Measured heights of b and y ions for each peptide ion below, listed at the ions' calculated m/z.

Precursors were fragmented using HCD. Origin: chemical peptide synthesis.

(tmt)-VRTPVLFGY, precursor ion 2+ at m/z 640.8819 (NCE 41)
Mz 1099.682 Int 63 = b8, Mz 1042.661 Int 63 = b7, Mz 952.525 Int 63 = y8, Mz 895.593 Int 650 = b6, Mz 782.509 Int 967 = b5
Mz 695.376 Int 32 = y6, Mz 683.440 Int 127 = b4, Mz 586.387 Int 79 = b3, Mz 550.345 Int 174 = b8^2+, Mz 521.834 Int 270 = b7^2+
Mz 485.340 Int 254 = b2, Mz 448.300 Int 840 = b6^2+, Mz 391.758 Int 999 = b5^2+, Mz 386.171 Int 111 = y3, Mz 342.224 Int 95 = b4^2+
Mz 329.239 Int 206 = b1, Mz 239.103 Int 587 = y2, Mz 182.081 Int 793 = y1

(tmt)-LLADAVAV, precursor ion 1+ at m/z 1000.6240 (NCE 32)
Mz 883.545 Int 220 = b7, Mz 812.508 Int 519 = b6, Mz 713.440 Int 769 = b5, Mz 642.402 Int 999 = b4, Mz 527.375 Int 280 = b3
Mz 456.338 Int 410 = b2, Mz 343.254 Int 440 = b1

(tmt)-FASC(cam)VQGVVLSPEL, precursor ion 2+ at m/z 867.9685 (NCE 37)
Mz 1377.740 Int 20 = b11, Mz 1290.708 Int 80 = b10, Mz 1177.624 Int 230 = b9, Mz 1078.555 Int 440 = b8, Mz 979.487 Int 669 = b7
Mz 922.465 Int 290 = b6, Mz 794.407 Int 420 = b5, Mz 695.338 Int 519 = b4, Mz 535.308 Int 130 = b3, Mz 448.276 Int 170 = b2
Mz 445.229 Int 190 = y4, Mz 377.239 Int 130 = b1, Mz 358.197 Int 999 = y3, Mz 261.145 Int 100 = y2, Mz 132.102 Int 20 = y1

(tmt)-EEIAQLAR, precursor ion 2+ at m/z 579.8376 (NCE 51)
Mz 800.435 Int 80 = b5, Mz 672.377 Int 270 = b4, Mz 671.420 Int 40 = y6, Mz 601.339 Int 509 = b3, Mz 558.336 Int 40 = y5
Mz 488.255 Int 999 = b2, Mz 359.213 Int 280 = b1, Mz 246.156 Int 80 = y2, Mz 175.119 Int 509 = y1

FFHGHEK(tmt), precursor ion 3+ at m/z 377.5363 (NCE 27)
Mz 699.399 Int 230 = y4, Mz 642.377 Int 170 = y3, Mz 626.283 Int 20 = b5, Mz 505.318 Int 310 = y2, Mz 492.267 Int 450 = y6^2+
Mz 432.203 Int 30 = b3, Mz 418.732 Int 999 = y5^2+, Mz 376.276 Int 250 = y1, Mz 350.203 Int 350 = y4^2+, Mz 321.692 Int 180 = y3^2+
Mz 313.645 Int 50 = b5^2+, Mz 295.144 Int 50 = b2